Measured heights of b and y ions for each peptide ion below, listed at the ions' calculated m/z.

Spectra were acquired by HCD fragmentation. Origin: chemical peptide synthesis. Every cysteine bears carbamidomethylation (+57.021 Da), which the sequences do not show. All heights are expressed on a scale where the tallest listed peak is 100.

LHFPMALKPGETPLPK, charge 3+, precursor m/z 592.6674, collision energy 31
147.113 21 y1
244.166 64 y2
251.150 100 b2
398.219 68 b3
419.737 45 y8++
454.302 9 y4
483.785 4 y9++
575.845 5 y11++
641.365 5 y12++
661.850 6 b12++
689.892 56 y13++
697.349 24 b6
710.376 13 b13++
741.414 13 y7
763.426 64 y14++
766.918 6 b14++
810.433 28 b7
838.467 87 y8
966.562 9 y9
1079.646 4 y10
1150.683 5 y11

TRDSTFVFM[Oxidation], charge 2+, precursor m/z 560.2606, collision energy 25
166.053 54 y1
258.156 1 b2
313.122 84 y2
354.669 1 b6++
373.183 1 b3
404.203 3 b7++
412.190 6 y3
460.215 1 b4
477.738 2 b8++
559.258 2 y4
561.263 4 b5
660.306 1 y5
708.331 22 b6
807.400 100 b7
954.468 53 b8

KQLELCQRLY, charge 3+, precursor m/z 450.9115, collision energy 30
182.081 42 y1
250.147 3 b4++
257.161 7 b2
290.166 2 y4++
295.165 5 y2
306.689 3 b5++
370.181 17 y5++
370.245 22 b3
386.705 1 b6++
426.723 4 y6++
451.266 43 y3
499.287 64 b4
528.785 34 b8++
547.787 1 y8++
579.325 100 y4
585.327 14 b9++
611.816 1 y9++
612.372 35 b5
739.356 50 y5
852.440 5 y6
900.461 1 b7
981.482 1 y7

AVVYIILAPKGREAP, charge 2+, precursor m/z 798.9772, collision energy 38
116.071 48 y1
171.113 58 b2
270.181 62 b3
433.245 39 b4
546.329 16 b5
754.421 100 y7
825.458 62 y8
938.542 60 y9
1051.626 77 y10
1164.710 36 y11
1327.773 27 y12